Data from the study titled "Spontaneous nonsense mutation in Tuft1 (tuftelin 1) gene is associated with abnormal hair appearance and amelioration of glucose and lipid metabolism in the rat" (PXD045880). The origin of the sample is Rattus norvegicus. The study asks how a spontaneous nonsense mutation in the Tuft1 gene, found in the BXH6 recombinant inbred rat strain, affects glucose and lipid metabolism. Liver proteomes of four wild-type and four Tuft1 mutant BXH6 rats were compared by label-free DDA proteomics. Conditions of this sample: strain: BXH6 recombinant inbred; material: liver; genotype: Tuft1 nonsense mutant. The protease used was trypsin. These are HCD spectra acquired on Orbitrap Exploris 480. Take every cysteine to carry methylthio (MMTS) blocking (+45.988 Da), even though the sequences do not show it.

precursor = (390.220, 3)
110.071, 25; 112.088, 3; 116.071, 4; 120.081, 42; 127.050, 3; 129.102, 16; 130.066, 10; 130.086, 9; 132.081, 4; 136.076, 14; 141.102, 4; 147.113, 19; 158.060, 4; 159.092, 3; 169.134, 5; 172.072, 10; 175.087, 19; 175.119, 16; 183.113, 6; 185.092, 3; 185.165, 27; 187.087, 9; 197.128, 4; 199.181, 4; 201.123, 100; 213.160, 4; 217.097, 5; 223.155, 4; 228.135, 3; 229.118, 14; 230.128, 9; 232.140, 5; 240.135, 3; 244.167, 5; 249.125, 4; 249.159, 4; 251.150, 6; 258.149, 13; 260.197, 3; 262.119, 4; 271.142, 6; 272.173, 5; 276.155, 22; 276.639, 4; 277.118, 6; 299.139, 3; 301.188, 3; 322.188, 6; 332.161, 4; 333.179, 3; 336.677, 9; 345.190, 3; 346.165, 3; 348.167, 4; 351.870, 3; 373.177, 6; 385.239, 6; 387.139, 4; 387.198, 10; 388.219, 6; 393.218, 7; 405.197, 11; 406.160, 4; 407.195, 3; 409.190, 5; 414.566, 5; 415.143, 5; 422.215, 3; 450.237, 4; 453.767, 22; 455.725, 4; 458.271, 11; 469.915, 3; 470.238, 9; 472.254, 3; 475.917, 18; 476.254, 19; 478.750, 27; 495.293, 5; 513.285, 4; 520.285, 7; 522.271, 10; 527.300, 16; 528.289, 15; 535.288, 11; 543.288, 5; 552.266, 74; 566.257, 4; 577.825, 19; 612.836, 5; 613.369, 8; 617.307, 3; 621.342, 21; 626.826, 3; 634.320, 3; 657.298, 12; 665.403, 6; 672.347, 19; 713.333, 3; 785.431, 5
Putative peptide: LVGNLHFSGPK
Estimated confidence: very strong, 99%
Mods: none; Formula: C54H85N15O14; Matched intensity: 28%; Backbone bonds with an ion: 10 of 10; Organism: Rattus norvegicus; Measured neutral mass: 1167.638 Da; Order taken from the database: none
Peak annotations:
ion	m/z
imm(H)	110.071
imm(F)	120.081
y1-H2O	129.102
y1-NH3	130.086
y1	147.113
a2	185.165
b2	213.160
y2	244.167
int. VGN	271.142
y3	301.188
y6^2	336.677
y4	388.219
y7^2	393.218
int. GNLH	422.215
y8^2	450.237
y9-NH3^2	470.238
y9^2	478.750
y10^2	528.289
y5	535.288
y6	672.347
y7	785.431